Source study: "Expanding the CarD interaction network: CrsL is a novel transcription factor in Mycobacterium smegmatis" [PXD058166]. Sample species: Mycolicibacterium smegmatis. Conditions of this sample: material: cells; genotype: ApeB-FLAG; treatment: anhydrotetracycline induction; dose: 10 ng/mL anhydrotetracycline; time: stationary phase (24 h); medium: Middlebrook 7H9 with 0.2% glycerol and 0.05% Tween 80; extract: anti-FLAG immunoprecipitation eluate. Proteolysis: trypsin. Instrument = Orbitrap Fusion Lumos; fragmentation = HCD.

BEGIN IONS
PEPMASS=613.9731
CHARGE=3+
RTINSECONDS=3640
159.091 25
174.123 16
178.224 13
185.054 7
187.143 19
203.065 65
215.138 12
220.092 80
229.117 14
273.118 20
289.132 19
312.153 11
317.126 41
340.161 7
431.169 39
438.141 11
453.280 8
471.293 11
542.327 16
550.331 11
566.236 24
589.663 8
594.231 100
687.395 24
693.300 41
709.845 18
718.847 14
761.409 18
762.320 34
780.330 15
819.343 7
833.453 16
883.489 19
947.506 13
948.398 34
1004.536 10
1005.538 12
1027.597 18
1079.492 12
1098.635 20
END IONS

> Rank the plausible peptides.
[Carbamidomethyl]-VC[Carbamidomethyl]NYVSWIKQTIASN
How sure: 0.90
Runners-up: n/a

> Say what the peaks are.
220.092 is y2, 761.409 is y7, 317.126 is b2, 431.169 is b3, 594.231 is b4, 693.300 is b5, 780.330 is b6, 1079.492 is b8, 718.847 is b11²⁺, 203.065 is y2-NH3, 273.118 is y3-H2O, 762.320 is b6-H2O, 948.398 is b7-H2O, 709.845 is b11-H2O²⁺, 289.132 is a2, 566.236 is a4, 187.143 is int TI-CO, 215.138 is int TI, 438.141 is int C[Carbamidomethyl]NY, 471.293 is int IKQT, 159.091 is imm. W